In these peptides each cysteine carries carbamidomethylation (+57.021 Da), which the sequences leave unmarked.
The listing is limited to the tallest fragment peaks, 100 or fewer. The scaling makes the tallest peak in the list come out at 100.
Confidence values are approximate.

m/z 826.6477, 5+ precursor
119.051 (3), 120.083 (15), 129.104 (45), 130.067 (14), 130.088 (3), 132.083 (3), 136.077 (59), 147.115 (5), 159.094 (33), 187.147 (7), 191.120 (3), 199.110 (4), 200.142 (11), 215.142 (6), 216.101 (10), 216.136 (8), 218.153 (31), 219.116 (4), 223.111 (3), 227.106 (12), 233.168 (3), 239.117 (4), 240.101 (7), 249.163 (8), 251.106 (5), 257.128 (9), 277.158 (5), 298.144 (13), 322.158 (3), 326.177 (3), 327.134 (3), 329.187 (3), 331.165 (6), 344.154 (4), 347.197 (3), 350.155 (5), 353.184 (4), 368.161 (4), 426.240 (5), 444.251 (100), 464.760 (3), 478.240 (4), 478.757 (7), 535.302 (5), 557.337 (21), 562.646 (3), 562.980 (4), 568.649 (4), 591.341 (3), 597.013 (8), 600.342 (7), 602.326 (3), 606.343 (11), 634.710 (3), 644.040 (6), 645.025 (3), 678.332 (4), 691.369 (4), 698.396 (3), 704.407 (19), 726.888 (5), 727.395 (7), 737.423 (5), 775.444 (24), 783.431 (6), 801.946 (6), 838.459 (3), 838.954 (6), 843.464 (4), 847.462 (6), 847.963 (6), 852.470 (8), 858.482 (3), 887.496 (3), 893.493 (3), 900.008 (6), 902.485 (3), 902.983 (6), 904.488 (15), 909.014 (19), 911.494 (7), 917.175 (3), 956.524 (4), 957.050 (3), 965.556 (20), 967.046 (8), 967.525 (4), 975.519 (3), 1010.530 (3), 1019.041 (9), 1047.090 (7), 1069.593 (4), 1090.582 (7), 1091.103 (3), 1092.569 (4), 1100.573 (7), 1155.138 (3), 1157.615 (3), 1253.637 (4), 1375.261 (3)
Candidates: {"SKDFKNHVIKYLETLLYSQQQLAKYWEAFLPEAK": "almost certain, 99%"}
Mass error: +7.2 ppm; Cleavages seen: 26 of 33; Protein match: Sorting nexin-1 (SNX1, Q13596); Taxon: Homo sapiens
Labelled peaks: Imm-F at 120.083 | y1-H2O at 129.104 | y1-NH3 at 130.088 | Imm-Y at 136.077 | y1 at 147.115 | Imm-W at 159.094 | int(TL-CO) at 187.147 | int(AF-CO) at 191.120 | b2-NH3 at 199.110 | y2-H2O at 200.142 | int(TL) at 215.142 | int(SQ) at 216.101 | b2 at 216.136 | y2 at 218.153 | int(AF) at 219.116 | int(YS-CO) at 223.111 | int(PE) at 227.106 | int(YL-CO) at 249.163 | int(YS) at 251.106 | int(QQ) at 257.128 | int(YL) at 277.158 | int(PEA) at 298.144 | int(YW-CO) at 322.158 | y3-H2O at 329.187 | b3 at 331.165 | y3 at 347.197 | int(YW) at 350.155 | y4-H2O at 426.240 | y4 at 444.251 | b4 at 478.240 | b8^2 at 478.757 | b9^2 at 535.302 | y5 at 557.337 | b14^3 at 568.649 | b15^3 at 606.343 | b16^3 at 644.040 | y11^2 at 691.369 | b17^3 at 698.396 | y6 at 704.407 | y12^2 at 726.888 | y12^2+i at 727.395 | b12^2 at 737.423 | y7 at 775.444 | y13^2 at 783.431 | b13^2 at 801.946 | y14-H2O^2 at 838.459 | y14-NH3^2 at 838.954 | b14-H2O^2 at 843.464 | y14^2 at 847.462 | y14^2+i at 847.963 | b14^2 at 852.470 | b15-H2O^2 at 900.008 | y15-H2O^2 at 902.485 | y15-NH3^2 at 902.983 | y8 at 904.488 | b15^2 at 909.014 | y15^2 at 911.494 | b16-NH3^2 at 957.050 | b16^2 at 965.556 | y16^2 at 975.519 | y17-NH3^2 at 1010.530 | y17^2 at 1019.041 | b17^2 at 1047.090 | b9 at 1069.593 | y18^2 at 1100.573 | y10 at 1253.637

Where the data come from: Taxonomy: Homo sapiens. enzyme=trypsin. The peptide ions were fragmented by HCD.